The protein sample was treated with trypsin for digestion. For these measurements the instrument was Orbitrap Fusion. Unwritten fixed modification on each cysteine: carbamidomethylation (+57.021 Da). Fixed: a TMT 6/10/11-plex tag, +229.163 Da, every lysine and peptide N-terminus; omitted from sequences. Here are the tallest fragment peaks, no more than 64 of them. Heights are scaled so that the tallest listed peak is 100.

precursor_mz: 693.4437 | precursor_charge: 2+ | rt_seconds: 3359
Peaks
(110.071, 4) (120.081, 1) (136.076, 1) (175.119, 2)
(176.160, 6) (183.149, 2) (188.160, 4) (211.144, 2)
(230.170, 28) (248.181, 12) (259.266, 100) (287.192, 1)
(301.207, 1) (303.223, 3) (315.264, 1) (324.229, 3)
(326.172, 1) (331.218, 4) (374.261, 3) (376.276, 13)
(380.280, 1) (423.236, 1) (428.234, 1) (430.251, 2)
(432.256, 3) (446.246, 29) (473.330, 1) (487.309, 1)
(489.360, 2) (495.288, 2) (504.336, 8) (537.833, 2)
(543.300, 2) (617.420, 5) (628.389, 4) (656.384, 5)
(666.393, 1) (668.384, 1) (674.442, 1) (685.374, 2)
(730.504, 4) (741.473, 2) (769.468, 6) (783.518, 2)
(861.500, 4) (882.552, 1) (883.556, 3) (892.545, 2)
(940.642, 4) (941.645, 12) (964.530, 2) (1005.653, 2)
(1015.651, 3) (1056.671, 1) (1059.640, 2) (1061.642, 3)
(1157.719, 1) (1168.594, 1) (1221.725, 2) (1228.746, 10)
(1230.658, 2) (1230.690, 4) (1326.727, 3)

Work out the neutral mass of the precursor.
1384.873 Da, calculated as (m/z − 1.00728) × 2.

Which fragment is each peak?
| m/z | ion |
|---|---|
| 446.25 | b(2) |
| 230.17 | intact tag |
| 376.28 | y(1) |
| 504.34 | y(2) |
| 769.47 | b(5) |
| 617.42 | y(3) |
| 656.38 | b(4) |
| 940.64 | y(6) |
| 628.39 | a(4) |
| 730.50 | y(4) |
| 331.22 | b(1) |
| 303.22 | a(1) |
| 324.23 | PIL internal |
| 741.47 | a(5) |
| 543.30 | b(3) |
| 487.31 | y(2)-NH3 |
| 428.23 | b(2)-H2O |
| 326.17 | DPI internal |
| 882.55 | b(6) |

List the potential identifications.
TDPILIQK (confident)

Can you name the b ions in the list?
b1, b2, b3, b4, b5 and b6.

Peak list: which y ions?
y1, y2, y3, y4 and y6.